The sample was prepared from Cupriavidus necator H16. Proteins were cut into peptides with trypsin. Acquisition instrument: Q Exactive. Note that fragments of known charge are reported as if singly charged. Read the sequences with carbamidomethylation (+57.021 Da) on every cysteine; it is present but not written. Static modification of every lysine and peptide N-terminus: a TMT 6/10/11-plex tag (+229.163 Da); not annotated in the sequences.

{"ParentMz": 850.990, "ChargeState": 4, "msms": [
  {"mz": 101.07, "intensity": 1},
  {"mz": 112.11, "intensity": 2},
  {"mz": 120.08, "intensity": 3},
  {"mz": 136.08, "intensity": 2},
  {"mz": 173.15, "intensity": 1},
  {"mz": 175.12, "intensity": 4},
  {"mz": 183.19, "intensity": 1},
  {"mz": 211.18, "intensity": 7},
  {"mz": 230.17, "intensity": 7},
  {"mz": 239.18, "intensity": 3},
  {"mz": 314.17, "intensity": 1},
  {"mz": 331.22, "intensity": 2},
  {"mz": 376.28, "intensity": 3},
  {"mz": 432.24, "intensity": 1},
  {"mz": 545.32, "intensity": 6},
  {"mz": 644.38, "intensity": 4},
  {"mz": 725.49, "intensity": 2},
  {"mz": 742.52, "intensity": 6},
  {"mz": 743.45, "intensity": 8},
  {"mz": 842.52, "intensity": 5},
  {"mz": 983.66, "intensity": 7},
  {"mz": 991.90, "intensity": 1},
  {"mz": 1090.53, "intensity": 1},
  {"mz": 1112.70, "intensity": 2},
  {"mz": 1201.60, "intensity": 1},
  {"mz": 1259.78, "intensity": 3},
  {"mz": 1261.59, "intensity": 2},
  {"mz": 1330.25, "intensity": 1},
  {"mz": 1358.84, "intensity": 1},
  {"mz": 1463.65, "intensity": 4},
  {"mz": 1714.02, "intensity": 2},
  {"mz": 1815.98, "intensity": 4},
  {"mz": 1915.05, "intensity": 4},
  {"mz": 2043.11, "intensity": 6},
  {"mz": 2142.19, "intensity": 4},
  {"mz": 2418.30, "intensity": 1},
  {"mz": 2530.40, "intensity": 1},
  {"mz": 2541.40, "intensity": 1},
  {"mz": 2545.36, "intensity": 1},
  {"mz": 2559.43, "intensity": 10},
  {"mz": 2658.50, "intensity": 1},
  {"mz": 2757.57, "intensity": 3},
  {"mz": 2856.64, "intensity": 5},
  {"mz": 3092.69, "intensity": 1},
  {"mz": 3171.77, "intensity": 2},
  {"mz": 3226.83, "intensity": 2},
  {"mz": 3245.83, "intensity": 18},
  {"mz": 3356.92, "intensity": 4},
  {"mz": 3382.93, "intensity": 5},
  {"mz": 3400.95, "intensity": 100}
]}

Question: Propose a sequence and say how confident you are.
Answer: TVDVVVPATYRQEGAVQVFEGALPIKR (confidence 0.99)

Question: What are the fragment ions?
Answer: Q immonium = 101.07; F immonium = 120.08; Y immonium = 136.08; y1 = 175.12; intact tag = 230.17; internal VDV = 314.17; b1 = 331.22; b3 = 545.32; b4 = 644.38; y4-NH3 = 725.49; y4 = 742.52; b5 = 743.45; b6 = 842.52; y7 = 983.66; y8 = 1112.70; y9 = 1259.78; y10 = 1358.84; y14 = 1714.02; b15 = 1815.98; b16 = 1915.05; b17 = 2043.11; b18 = 2142.19; b20 = 2418.30; y21 = 2559.43; y22 = 2658.50; y23 = 2757.57; y24 = 2856.64; b26 = 3226.83; prec = 3400.95

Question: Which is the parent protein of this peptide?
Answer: Polyisoprenoid-binding protein (H16_A3122, Q0K724), residues 132 to 158.

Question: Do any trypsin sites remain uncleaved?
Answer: Uncut after R11 and K26; total 2.

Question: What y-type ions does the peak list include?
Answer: y1, y4, y7, y8, y9, y10, y14, y21, y22, y23 and y24.